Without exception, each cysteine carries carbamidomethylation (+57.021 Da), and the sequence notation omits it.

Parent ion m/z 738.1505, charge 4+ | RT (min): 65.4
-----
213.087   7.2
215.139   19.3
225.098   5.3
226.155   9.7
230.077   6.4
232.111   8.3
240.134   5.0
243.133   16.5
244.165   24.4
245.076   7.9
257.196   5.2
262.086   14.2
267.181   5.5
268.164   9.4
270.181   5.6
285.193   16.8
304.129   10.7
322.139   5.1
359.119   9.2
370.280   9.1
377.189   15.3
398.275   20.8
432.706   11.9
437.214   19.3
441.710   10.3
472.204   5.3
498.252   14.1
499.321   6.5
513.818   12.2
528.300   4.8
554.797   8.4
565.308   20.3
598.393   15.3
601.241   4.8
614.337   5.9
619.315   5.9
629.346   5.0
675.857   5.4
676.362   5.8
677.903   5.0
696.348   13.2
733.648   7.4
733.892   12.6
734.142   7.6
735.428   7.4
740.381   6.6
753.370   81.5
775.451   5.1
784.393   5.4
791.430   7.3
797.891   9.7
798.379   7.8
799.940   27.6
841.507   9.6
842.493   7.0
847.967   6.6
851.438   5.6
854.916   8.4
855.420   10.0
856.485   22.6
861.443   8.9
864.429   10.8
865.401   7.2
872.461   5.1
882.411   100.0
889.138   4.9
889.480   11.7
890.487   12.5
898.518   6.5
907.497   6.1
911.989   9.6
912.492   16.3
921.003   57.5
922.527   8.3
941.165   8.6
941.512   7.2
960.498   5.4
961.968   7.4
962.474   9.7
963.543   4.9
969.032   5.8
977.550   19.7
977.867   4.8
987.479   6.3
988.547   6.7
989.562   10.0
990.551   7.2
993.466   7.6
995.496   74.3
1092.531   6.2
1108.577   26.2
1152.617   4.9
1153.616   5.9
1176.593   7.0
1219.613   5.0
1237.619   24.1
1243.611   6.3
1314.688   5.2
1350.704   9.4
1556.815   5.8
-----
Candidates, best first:
1. KGVITVKDGKTLNDELEIIEGMKFDR via the M+1 peak (prob. 90%)
Formula: C129H218N34O42S
Calculated monoisotopic mass: 2947.5689 Da
Bond coverage: 18 of 25
Protein's organism: Homo sapiens
Precursor neutral mass: 2948.573 Da (M+1 peak)
Order not fixed by the main ion series: K1-V3, K7-D8, G9-K10, T11-L12, F24-R26
What each peak is:
882.411: y7
753.370: y6
995.496: y8
921.003: b17^2
799.940: b15^2
1108.577: y9
1237.619: y10
856.485: b16^2
398.275: b4
565.308: y4
977.550: b18^2
215.139: int(IT)
437.214: y3
285.193: b3
243.133: int(EL)
912.492: b17-NH3^2
598.393: b6
377.189: y6^2
498.252: y8^2
696.348: y5
733.892: p-NH3^4 M+1
513.818: b10^2
432.706: y7-H2O^2
441.710: y7^2
855.420: y14^2 M+1
962.474: y16^2 M+1
797.891: y13^2
911.989: b17-H2O^2
841.507: b8
1350.704: y11
268.164: b3-NH3
359.119: int(NDE)
370.280: a4
554.797: y9^2
854.916: y14^2
245.076: int(DE)
734.142: p-NH3^4 M+2
961.968: y16^2
733.648: p-NH3^4
791.430: b15-NH3^2
740.381: y12^2
847.967: b16-NH3^2
499.321: b5
230.077: int(ND)
614.337: b17^3
619.315: y10^2
969.032: b18-NH3^2
676.362: y11^2 M+1
270.181: int(GVI)
267.181: b3-H2O
675.857: y11^2
784.393: y20^3
472.204: int(LNDE)
257.196: a3
677.903: b13^2
1219.613: y10-H2O

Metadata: Organism: Homo sapiens. Sample conditions: clinical group: rheumatoid arthritis; material: CD14+ monocytes; method: LC-MS/MS Q Exactive. Protease for the digest: trypsin. MS2 fragmentation method: HCD.